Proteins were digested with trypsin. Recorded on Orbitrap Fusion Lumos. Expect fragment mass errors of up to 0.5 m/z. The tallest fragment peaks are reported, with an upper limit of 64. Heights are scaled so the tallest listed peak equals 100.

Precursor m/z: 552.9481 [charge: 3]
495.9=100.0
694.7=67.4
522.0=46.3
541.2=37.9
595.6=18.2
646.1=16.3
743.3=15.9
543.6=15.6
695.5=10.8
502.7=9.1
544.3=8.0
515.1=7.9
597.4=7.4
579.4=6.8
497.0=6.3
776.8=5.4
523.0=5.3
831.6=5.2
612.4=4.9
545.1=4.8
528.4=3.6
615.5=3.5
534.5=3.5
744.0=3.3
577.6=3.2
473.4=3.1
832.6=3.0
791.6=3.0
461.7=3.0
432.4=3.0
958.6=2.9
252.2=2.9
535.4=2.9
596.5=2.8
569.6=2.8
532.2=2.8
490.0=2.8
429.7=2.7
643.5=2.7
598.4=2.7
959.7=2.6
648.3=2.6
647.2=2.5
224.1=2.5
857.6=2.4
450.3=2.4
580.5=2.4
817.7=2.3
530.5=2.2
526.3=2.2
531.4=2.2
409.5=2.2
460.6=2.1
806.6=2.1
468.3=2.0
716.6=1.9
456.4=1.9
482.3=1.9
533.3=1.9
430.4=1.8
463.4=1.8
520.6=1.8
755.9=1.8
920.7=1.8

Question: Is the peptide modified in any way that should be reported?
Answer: Yes, the peptide carries oxidation on M11.

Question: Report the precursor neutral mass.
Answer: 1655.822 Da, i.e. (m/z − 1.00728) × 3.

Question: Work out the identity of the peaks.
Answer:
409.5	y7²⁺
473.4	y8²⁺ +K
522.0	y9²⁺ +P
595.6	y10²⁺ +F
646.1	y11²⁺ +T
694.7	y12²⁺ +P
743.3	y13²⁺ +P
495.9	y13³⁺

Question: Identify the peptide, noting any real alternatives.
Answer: DGPPTFPKPPM[Oxidation]TIDK (very high, 99%)

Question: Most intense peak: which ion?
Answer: m/z 495.9 = y13³⁺; the last 13 residues (PPTFPKPPMTIDK), charge 3+.

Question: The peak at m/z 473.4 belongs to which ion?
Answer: The ion at m/z 473.4 is y8²⁺, corresponding to the last 8 residues (KPPMTIDK), charge 2+.

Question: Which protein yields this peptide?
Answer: Ribulose bisphosphate carboxylase/oxygenase activase, chloroplastic (SELMODRAFT_95817, D8RKY8), residues 321 to 335 (shared; other genes: 1).

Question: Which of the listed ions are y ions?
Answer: y7, y8, y9, y10, y11, y12 and y13.